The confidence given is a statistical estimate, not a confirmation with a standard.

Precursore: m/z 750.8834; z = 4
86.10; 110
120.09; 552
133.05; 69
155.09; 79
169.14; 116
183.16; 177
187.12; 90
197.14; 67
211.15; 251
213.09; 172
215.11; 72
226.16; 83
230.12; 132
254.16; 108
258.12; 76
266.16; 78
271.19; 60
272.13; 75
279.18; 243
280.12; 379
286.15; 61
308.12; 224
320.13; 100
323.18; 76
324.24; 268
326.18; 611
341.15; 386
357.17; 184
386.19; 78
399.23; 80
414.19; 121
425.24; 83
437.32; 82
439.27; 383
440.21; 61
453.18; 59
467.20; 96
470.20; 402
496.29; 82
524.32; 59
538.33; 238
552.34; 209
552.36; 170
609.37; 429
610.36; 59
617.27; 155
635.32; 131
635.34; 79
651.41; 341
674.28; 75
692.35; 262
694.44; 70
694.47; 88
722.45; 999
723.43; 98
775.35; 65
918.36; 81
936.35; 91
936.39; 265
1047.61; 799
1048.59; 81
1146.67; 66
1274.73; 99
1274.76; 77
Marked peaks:
635.32  y5+
692.35  y6+
552.34  b5+
651.41  b6+
722.45  b7+
1047.61  b10+
1146.67  b11+
1274.73  b13+
425.24  internal PLDV
674.28  internal PDQEFG
Peptide call: LPIIDVAPLDVGAPDQEFGFDVGPVC(+57.02)FL
ID confidence: highly likely
Mods: carbamidomethylation on C26; Molecular formula: C140H210N30O41S; Calculated monoisotopic mass: 2999.4990 Da; Explained intensity: 27%; Cleavages seen: 8 of 27; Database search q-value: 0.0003; Source protein: Collagen alpha-1(I) chain (COL1A1, P02452); Protein's organism: Homo sapiens; Neutral mass: 2999.504 Da; Order not shown by the fragments: L1-D5, P8-D10, G12-A13, P14-V22, P24-L28

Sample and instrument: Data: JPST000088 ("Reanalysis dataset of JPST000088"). Organism of origin: Homo sapiens. The proteins were cleaved with trypsin. Instrument of acquisition: TripleTOF 5600.